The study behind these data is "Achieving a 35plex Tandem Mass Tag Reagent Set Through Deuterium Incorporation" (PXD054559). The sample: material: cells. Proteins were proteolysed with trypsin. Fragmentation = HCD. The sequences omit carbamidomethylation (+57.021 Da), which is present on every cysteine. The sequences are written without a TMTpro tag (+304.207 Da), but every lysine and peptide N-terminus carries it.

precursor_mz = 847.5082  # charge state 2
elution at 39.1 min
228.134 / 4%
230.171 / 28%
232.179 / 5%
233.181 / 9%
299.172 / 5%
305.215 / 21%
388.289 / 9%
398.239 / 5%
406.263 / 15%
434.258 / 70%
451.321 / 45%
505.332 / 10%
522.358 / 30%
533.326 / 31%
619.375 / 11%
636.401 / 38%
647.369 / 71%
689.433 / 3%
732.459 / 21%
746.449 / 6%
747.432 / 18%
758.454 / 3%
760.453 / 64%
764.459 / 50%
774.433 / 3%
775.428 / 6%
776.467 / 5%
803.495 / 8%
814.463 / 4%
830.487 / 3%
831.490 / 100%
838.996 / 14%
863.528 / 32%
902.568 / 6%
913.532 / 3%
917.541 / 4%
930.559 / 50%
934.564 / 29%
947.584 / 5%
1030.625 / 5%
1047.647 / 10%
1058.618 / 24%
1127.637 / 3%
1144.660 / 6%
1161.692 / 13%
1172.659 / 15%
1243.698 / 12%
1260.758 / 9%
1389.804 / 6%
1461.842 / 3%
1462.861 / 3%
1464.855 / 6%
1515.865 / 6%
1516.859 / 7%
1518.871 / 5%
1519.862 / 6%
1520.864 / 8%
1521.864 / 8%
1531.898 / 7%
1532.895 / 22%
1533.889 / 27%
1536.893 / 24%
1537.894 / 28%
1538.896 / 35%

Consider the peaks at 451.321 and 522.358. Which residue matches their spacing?
The gap equals 71.037 and corresponds to alanine (A), which has a residue mass of 71.037.

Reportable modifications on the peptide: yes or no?
None to report.

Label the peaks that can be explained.
451.321 y1
522.358 y2
636.401 y3
764.459 y4
863.528 y5
934.564 y6
1047.647 y7
1161.692 y8
1260.758 y9
434.258 b1
533.326 b2
647.369 b3
760.453 b4
831.490 b5
930.559 b6
1058.618 b7
1172.659 b8
1243.698 b9
746.449 y4-18
747.432 y4-17
917.541 y6-17
1030.625 y7-17
1144.660 y8-17
814.463 b5-17
913.532 b6-17
406.263 a1
505.332 a2
619.375 a3
732.459 a4
803.495 a5
902.568 a6
838.996 parent-17^2+
228.134 internal NL
299.172 internal NLA
398.239 internal VNLA
305.215 whole tag

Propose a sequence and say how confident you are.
{"EVNLAVQNAK": "confident, 99%"}

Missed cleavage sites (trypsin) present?
Missed sites: 0.

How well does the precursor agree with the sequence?
m/z calculated: 847.5083. Resulting error: -0.1 ppm.

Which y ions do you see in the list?
y1, y2, y3, y4, y5, y6, y7, y8 and y9.

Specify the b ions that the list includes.
b1, b2, b3, b4, b5, b6, b7, b8 and b9.